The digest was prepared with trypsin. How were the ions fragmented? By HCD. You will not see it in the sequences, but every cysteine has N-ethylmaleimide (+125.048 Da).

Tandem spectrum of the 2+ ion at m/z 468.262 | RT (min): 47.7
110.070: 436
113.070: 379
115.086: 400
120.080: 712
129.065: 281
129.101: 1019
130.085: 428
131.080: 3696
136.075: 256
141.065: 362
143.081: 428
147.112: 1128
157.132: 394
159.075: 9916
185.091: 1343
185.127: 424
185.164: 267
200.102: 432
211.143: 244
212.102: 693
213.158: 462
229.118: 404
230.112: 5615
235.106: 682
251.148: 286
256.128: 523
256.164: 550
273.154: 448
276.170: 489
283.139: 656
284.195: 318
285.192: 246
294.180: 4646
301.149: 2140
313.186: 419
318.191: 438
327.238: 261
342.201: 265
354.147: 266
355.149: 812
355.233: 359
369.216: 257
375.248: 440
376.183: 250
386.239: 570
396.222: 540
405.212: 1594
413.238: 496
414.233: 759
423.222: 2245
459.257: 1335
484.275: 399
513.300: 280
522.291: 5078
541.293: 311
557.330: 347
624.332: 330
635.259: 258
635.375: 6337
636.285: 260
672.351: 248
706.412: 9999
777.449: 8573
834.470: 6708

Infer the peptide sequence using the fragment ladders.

Precursor: m/z 468.262; charge: 2+; neutral mass: 934.509 Da.

y ions in order from the C-terminus, measured from water plus a proton (19.018):
y1 147.112: +128.094 = K
y2 294.180: +147.068 = F
y3 423.222: +129.042 = E
y4 522.291: +99.069 = V
y5 635.375: +113.084 = L/I
y6 706.412: +71.037 = A
y7 777.449: +71.037 = A
y8 834.470: +57.021 = G
The gap from the last y ion to the whole peptide (MH+) is 101.05, which corresponds to T

b series from the N-terminal end, starting value H+ (1.007):
b2 159.075: +158.068 = a gap that may be A + S, or G + T (this step gives no order)
b3 230.112: +71.037 = A
b4 301.149: +71.037 = A
b5 414.233: +113.084 = L/I
b6 513.300: +99.067 = V
Step from the last b ion to MH+ less water: 404.21 = an unread stretch

Peptide match TGAALVEFK; calc. mass 934.512 Da. The steps do not tell L from I, so the letters chosen there are not shown by the ladders.

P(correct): 0.99
Marked peaks:
mz,ion
115.086,int. AA-CO
120.080,imm(F)
129.065,int. GA
129.101,y1-H2O
130.085,y1-NH3
131.080,a2
141.065,b2-H2O
143.081,int. AA
147.112,y1
157.132,int. AL-CO
159.075,b2
185.127,int. AL
185.164,int. LV-CO
200.102,int. GAA
212.102,b3-H2O
213.158,int. LV
229.118,int. VE
230.112,b3
256.164,int. AAL
273.154,a4
276.170,y2-H2O
283.139,b4-H2O
284.195,int. ALV
294.180,y2
301.149,b4
313.186,int. GAAL
318.191,y5++
342.201,int. LVE
355.233,int. AALV
376.183,int. VEF
386.239,a5
396.222,b5-H2O
405.212,y3-H2O
413.238,int. ALVE
414.233,b5
423.222,y3
459.257,p-H2O++
513.300,b6
522.291,y4
624.332,b7-H2O
635.375,y5
706.412,y6
777.449,y7
834.470,y8